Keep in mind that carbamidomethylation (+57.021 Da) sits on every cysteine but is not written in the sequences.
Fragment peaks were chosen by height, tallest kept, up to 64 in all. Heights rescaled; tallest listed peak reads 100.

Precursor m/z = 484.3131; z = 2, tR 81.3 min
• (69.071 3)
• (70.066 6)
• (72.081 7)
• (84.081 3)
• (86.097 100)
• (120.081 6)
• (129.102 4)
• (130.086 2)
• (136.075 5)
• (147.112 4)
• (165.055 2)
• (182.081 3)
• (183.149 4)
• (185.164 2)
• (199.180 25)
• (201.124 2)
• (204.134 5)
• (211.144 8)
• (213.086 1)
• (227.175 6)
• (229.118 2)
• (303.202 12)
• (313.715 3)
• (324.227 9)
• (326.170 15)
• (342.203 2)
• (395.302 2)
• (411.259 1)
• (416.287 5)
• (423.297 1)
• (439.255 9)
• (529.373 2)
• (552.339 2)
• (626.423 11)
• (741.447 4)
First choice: ILDPLIVGK (prob. 99%)
Modified residues: none
Formula: C46H82N10O12
Precursor mass error: +0.3 ppm
Explained intensity: 91%
Neutral mass: 966.612 Da
Order taken from the database: none
Annotated peaks:
* 70.066 = imm(P)
* 72.081 = imm(V)
* 84.081 = imm(K-17)
* 86.097 = imm(L/I)
* 129.102 = y_1-18
* 130.086 = y_1-17
* 147.112 = y_1
* 183.149 = int PL-28
* 199.180 = a_2
* 201.124 = int LD-28
* 204.134 = y_2
* 211.144 = int PL
* 213.086 = int DP
* 227.175 = b_2
* 229.118 = int LD
* 303.202 = y_3
* 313.715 = y_6^2+
* 324.227 = int PLI
* 326.170 = int LDP
* 342.203 = b_3
* 411.259 = a_4
* 416.287 = y_4
* 423.297 = int PLIV
* 439.255 = b_4
* 529.373 = y_5
* 552.339 = b_5
* 626.423 = y_6
* 741.447 = y_7

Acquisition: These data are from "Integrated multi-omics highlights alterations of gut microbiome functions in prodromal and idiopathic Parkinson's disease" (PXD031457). Recorded for this sample: organism: human gut metagenome; material: feces. The proteins underwent trypsin digestion. Mass spectrometer: Q Exactive HF.